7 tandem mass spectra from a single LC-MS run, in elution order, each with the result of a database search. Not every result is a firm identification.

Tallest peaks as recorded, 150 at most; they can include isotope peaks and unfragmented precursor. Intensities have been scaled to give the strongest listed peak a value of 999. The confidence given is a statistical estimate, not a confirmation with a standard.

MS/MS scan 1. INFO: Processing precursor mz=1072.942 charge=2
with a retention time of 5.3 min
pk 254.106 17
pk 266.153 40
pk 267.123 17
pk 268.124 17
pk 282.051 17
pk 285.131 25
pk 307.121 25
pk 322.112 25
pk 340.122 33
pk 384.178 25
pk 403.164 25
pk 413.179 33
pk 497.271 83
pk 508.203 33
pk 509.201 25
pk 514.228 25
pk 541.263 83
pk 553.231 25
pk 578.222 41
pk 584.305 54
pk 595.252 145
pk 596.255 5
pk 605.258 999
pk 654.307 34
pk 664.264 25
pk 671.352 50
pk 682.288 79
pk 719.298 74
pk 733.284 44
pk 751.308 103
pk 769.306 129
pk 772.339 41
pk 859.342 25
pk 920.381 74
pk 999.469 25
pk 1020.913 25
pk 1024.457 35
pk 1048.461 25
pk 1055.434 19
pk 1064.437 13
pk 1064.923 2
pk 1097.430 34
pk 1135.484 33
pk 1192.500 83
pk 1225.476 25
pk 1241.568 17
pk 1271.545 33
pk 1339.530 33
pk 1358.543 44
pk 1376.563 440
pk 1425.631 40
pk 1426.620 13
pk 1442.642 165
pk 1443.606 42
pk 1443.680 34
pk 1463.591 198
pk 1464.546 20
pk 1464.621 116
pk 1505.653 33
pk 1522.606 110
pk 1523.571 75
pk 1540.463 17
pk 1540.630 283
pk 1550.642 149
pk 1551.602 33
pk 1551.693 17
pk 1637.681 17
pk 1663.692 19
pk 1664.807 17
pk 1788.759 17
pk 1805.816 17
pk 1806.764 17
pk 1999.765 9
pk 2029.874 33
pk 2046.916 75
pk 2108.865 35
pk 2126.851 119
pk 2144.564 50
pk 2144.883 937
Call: SLS[Phospho]NLSSPSGSGANSNPPAM[Oxidation]SS
Confidence: 60%
Next best: S[Phospho]LSNLSSPSGSGANSNPPAM[Oxidation]SS, probability 35%
Peak assignments for the first candidate:
ion	m/z
y3	340.122
y5	508.203
y6	605.258
y7	719.298
y9	920.381
y12	1135.484
y13	1192.500
y15	1376.563
y16	1463.591
y17	1550.642
y18	1663.692
b5	595.252
b6	682.288
b7	769.306
b11	1097.430
b14	1339.530
b16	1540.630
b17	1637.681
y3-H2O	322.112
y6-CH4SO	541.263
y15-H2O	1358.543
b5-H3PO4	497.271
b5-NH3	578.222
b6-H3PO4	584.305
b6-H2O	664.264
b7-H2O	751.308
b11-H3PO4	999.469
b14-H3PO4	1241.568
b16-H3PO4	1442.642
b16-H2O	1522.606
b16-NH3	1523.571
b19-NH3	1788.759
precursor-NH3++	1064.437
precursor	2144.883
internal PAM[Oxidation]S	403.164
internal NSNP	413.179
b5 isotope	596.255

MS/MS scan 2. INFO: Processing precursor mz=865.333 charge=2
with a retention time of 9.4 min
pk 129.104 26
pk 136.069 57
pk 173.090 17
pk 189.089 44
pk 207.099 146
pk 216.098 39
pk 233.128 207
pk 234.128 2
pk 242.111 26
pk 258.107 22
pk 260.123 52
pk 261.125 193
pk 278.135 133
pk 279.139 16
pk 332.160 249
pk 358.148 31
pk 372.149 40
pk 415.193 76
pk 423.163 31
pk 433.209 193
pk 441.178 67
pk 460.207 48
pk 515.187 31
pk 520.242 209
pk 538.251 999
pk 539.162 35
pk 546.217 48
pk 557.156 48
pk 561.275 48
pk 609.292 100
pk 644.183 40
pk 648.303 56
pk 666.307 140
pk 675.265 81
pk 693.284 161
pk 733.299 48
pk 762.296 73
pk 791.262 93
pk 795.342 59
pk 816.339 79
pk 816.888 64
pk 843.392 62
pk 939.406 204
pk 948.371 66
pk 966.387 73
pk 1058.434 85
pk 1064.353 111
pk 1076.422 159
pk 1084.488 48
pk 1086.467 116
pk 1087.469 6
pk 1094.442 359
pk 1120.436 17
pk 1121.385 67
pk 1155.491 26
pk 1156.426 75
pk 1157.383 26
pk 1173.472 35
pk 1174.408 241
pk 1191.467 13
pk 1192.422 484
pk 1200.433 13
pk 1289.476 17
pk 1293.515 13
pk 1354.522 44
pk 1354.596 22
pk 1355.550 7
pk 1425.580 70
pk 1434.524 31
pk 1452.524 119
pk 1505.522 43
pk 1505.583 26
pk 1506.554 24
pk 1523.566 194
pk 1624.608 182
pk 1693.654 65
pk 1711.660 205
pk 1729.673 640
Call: TNS[Phospho]SSSFGSEGAPYATS
Confidence: 40%
Next best: TNSS[Phospho]SSFGSEGAPYATS, probability 35%; TNSSS[Phospho]SFGSEGAPYATS, probability 20%
Peak assignments for the first candidate:
ion	m/z
y2	207.099
y3	278.135
y5	538.251
y6	609.292
y7	666.307
y8	795.342
y10	939.406
y11	1086.467
b2	216.098
b5	557.156
b6	644.183
b7	791.262
b10	1064.353
b11	1121.385
b12	1192.422
b13	1289.476
b14	1452.524
b15	1523.566
b16	1624.608
y2-H2O	189.089
y3-H2O	260.123
y5-H2O	520.242
y7-H2O	648.303
y12-H2O	1155.491
b4-H3PO4	372.149
b6-H3PO4	546.217
b7-H3PO4	693.284
b10-H3PO4	966.387
b12-H3PO4	1094.442
b12-H2O	1174.408
b14-H2O	1434.524
b15-H3PO4	1425.580
b15-H2O	1505.583
b15-NH3	1506.554
precursor-H3PO4++	816.339
internal AT	173.090
internal PY-CO	233.128
internal EGA	258.107
internal PY	261.125
internal APY	332.160
internal PYAT	433.209
y3 isotope	279.139
y11 isotope	1087.469

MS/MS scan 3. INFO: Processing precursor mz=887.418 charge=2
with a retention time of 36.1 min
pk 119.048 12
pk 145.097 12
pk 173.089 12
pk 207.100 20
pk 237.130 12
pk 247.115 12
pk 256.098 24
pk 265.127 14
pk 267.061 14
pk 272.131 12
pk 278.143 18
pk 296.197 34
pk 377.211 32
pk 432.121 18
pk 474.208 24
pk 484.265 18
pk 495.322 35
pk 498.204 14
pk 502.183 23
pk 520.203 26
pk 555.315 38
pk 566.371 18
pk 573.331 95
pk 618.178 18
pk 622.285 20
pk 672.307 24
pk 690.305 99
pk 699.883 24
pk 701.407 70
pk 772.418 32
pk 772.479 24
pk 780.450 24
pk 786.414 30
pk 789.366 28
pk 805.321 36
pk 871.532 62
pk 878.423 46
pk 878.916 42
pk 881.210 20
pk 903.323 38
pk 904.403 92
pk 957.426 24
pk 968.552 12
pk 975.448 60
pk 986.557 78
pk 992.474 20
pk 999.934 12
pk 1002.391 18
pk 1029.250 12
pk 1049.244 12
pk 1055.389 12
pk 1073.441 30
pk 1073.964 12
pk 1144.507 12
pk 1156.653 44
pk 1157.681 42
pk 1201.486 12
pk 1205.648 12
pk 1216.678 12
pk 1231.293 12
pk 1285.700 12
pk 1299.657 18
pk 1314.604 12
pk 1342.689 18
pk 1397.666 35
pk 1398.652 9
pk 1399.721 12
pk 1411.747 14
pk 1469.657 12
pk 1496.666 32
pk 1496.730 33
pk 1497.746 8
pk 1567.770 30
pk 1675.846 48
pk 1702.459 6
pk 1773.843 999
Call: TYS[Phospho]GEGLDVAKPVVATS
Confidence: 70%
Next best: T[Phospho]YSGEGLDVAKPVVATS, probability 25%
Peak assignments for the first candidate:
ion	m/z
y2	207.100
y4	377.211
y6	573.331
y7	701.407
y9	871.532
y10	986.557
y12	1156.653
y13	1285.700
b3	432.121
b5	618.178
b8	903.323
b9	1002.391
b10	1073.441
b13	1397.666
b14	1496.730
b15	1567.770
y6-H2O	555.315
y10-H2O	968.552
y15-H3PO4	1411.747
b2-H2O	247.115
b5-H3PO4	520.203
b7-H3PO4	690.305
b9-H3PO4	904.403
b10-H3PO4	975.448
b13-H3PO4	1299.657
b14-H3PO4++	699.883
precursor-H2O++	878.423
precursor	1773.843
internal PVV	296.197
b14 isotope	1497.746

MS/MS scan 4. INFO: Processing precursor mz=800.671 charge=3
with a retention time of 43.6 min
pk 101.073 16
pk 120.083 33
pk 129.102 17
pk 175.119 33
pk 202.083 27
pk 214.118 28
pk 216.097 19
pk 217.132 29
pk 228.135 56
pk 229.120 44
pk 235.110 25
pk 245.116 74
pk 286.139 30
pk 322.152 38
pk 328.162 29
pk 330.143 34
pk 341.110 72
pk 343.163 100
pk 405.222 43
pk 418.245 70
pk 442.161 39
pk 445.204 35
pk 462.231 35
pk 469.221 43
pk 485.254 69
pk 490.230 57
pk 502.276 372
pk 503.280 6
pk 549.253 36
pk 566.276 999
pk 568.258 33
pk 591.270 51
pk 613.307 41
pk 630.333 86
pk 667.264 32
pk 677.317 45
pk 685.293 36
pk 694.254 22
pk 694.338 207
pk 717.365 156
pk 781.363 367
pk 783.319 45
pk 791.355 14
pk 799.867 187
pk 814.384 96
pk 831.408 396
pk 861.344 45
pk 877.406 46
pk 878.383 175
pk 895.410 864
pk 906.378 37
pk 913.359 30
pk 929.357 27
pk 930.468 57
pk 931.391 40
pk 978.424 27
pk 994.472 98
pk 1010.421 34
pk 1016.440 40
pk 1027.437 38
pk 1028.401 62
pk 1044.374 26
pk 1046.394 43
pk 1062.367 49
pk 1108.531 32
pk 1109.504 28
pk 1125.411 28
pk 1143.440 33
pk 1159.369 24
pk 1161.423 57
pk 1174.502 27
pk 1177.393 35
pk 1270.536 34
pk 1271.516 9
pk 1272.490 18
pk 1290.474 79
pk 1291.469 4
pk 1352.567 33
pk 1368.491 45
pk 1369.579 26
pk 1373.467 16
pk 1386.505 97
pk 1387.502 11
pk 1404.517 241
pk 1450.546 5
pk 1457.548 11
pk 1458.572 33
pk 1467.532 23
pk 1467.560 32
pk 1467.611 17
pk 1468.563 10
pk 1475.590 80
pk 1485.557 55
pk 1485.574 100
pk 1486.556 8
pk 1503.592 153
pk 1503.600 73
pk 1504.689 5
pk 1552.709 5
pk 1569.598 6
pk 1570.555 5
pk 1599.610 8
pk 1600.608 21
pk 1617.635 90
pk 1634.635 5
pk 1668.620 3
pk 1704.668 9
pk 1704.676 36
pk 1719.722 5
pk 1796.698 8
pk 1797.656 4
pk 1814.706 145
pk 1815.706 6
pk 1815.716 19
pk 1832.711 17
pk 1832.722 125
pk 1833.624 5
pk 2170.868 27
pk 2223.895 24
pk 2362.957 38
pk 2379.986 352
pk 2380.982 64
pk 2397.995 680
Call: unknown

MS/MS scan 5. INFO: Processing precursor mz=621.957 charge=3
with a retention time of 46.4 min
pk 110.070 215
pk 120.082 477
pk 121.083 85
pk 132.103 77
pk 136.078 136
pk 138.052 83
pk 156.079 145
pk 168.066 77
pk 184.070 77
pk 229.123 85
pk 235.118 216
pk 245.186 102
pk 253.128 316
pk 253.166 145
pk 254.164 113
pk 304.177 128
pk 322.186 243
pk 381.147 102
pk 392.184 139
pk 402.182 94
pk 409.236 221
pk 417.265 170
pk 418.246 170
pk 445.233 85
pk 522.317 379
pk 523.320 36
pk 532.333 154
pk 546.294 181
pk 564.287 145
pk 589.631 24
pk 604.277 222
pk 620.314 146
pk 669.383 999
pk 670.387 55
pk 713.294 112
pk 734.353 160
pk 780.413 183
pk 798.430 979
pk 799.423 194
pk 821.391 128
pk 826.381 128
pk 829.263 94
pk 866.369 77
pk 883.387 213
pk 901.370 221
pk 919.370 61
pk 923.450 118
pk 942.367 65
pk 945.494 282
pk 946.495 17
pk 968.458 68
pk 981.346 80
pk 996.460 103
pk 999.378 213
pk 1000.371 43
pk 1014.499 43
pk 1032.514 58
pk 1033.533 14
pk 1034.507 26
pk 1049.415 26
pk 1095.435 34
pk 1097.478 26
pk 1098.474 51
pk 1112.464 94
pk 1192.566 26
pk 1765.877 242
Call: LAHS[Phospho]ASANSFEFLRPH
Confidence: 50%
Next best: LAHSAS[Phospho]ANSFEFLRPH, probability 50%
Peak assignments for the first candidate:
ion	m/z
y1	156.079
y2	253.128
y3	409.236
y4	522.317
y5	669.383
y6	798.430
y7	945.494
y8	1032.514
b3	322.186
b9	919.370
y2-H2O	235.118
y6-H2O	780.413
y8-H2O	1014.499
b3-H2O	304.177
b7-H3PO4	620.314
b8-H3PO4	734.353
b9-H3PO4	821.391
b9-H2O	901.370
b10-H3PO4	968.458
b10-NH3	1049.415
internal RP	254.164
internal FLR	417.265
immonium H	110.070
immonium F	120.082
y4 isotope	523.320
y5 isotope	670.387
y7 isotope	946.495

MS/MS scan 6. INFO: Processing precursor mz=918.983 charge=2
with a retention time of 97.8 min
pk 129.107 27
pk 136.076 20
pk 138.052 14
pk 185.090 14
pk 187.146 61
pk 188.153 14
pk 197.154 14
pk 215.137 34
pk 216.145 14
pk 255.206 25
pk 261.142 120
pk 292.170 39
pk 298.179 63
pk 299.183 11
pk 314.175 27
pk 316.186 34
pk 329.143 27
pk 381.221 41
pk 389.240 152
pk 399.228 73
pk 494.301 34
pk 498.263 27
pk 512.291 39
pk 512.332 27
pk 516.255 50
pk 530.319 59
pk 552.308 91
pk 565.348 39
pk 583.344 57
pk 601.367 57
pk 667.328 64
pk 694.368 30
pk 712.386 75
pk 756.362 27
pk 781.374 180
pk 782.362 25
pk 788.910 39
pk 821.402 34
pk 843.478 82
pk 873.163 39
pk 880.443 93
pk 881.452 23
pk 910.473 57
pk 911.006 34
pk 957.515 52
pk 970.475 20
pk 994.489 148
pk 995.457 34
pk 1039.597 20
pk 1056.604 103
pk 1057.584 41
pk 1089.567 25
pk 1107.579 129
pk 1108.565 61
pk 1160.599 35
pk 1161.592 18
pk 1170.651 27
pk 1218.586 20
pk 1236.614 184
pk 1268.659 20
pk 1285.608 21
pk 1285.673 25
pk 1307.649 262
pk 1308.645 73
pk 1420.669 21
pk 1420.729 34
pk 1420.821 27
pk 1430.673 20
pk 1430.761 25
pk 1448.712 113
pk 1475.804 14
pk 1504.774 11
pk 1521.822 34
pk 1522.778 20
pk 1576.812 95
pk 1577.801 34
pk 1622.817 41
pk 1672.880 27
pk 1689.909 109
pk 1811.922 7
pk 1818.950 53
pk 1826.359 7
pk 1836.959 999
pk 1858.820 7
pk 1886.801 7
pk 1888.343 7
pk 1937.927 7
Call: TLTTLAELNVNDYKLE
Confidence: 99%
Molecular formula: C81H133N19O29 | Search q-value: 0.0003 | Specificity: one end was not made by the enzyme
Peak assignments:
ion	m/z
y2	261.142
y3	389.240
y4	552.308
y5	667.328
y6	781.374
y7	880.443
y8	994.489
y9	1107.579
y10	1236.614
y11	1307.649
y12	1420.729
y14	1622.817
b2	215.137
b3	316.186
b5	530.319
b6	601.367
b8	843.478
b9	957.515
b10	1056.604
b11	1170.651
b12	1285.673
b13	1448.712
b14	1576.812
b14++	788.910
b15	1689.909
y9-H2O	1089.567
y10-H2O	1218.586
y13-NH3	1504.774
b3-H2O	298.179
b4-H2O	399.228
b6-H2O	583.344
b7-H2O	712.386
b12-NH3	1268.659
b15-NH3	1672.880
a2	187.146
precursor-NH3++	910.473
precursor	1836.959
internal VND	329.143
immonium Y	136.076
b3-H2O isotope	299.183
y7 isotope	881.452
y11 isotope	1308.645

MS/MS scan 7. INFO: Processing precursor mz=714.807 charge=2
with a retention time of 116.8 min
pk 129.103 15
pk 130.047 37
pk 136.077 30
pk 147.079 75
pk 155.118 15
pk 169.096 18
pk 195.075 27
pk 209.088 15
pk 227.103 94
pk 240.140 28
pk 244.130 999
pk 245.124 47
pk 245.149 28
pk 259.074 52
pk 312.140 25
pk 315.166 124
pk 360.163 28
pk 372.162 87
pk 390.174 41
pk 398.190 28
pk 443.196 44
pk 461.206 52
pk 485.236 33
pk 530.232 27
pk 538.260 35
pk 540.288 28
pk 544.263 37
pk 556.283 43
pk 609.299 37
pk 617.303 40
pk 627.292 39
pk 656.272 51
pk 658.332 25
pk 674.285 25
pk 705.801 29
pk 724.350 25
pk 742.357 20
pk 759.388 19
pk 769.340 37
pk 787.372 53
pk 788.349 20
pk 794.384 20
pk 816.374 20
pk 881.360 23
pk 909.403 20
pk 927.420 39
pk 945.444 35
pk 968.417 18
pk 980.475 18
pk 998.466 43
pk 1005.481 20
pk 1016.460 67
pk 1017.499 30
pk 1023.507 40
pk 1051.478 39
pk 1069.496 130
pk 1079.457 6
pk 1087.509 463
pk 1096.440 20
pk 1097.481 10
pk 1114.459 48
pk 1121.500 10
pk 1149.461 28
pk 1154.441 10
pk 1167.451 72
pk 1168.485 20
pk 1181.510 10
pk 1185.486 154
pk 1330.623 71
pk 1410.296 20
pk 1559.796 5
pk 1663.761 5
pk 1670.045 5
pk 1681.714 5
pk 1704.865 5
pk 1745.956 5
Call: EM[Oxidation]LASGS[Phospho]IGTAAPQ
Confidence: 60%
Next best: EM[Oxidation]LAS[Phospho]GSIGTAAPQ, probability 20%; EM[Oxidation]LASGSIGT[Phospho]AAPQ, probability 15%
Peak assignments for the first candidate:
ion	m/z
y1	147.079
y2	244.130
y3	315.166
y6	544.263
y9	881.360
y10	968.417
b3	390.174
b4	461.206
b11	1114.459
b12	1185.486
y2-NH3	227.103
b2-H2O	259.074
b3-H2O	372.162
b4-H2O	443.196
b5-H2O	530.232
b7-H3PO4	674.285
b8-H3PO4	787.372
b10-H3PO4	945.444
b11-H3PO4	1016.460
b11-H2O	1096.440
b12-H3PO4	1087.509
precursor-H2O++	705.801
internal AP	169.096

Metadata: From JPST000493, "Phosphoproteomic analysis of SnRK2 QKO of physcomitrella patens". Phosphopeptide analysis by LC-MS/MS on a TripleTOF 5600; identification with Mascot and label-free quantification with Skyline. The sample: organism: Physcomitrella patens. Digestion was done with trypsin. Instrument = TripleTOF 5600.